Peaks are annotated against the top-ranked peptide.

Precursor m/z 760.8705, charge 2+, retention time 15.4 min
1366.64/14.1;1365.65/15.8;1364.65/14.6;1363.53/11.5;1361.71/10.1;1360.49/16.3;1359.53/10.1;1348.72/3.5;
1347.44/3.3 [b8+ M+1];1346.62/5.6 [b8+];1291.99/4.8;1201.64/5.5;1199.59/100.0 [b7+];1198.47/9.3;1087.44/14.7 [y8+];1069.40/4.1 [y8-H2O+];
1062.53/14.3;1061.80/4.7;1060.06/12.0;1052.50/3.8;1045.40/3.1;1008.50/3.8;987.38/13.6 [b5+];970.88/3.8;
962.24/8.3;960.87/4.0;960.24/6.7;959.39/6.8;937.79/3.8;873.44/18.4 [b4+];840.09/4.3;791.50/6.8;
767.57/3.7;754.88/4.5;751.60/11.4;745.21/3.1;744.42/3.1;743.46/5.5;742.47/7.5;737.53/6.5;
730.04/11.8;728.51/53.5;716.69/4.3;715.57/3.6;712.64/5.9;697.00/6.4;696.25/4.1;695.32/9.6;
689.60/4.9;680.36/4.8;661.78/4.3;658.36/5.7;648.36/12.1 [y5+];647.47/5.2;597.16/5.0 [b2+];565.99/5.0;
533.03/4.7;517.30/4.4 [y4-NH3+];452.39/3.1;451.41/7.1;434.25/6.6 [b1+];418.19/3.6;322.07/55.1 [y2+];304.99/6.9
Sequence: (+304.21)-EYFENPDFR
Reliability: 0.99
Calculated monoisotopic mass: 1519.7250 Da
Bond coverage: 6 of 8
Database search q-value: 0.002
Taxon: Saccharomyces cerevisiae
Neutral mass: 1519.726 Da

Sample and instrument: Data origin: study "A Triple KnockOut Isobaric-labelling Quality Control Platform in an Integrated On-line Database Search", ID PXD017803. The specimen is from Saccharomyces cerevisiae. Enzyme: trypsin. Fragmentation technique: CID. Fragment tolerance: 0.5 m/z.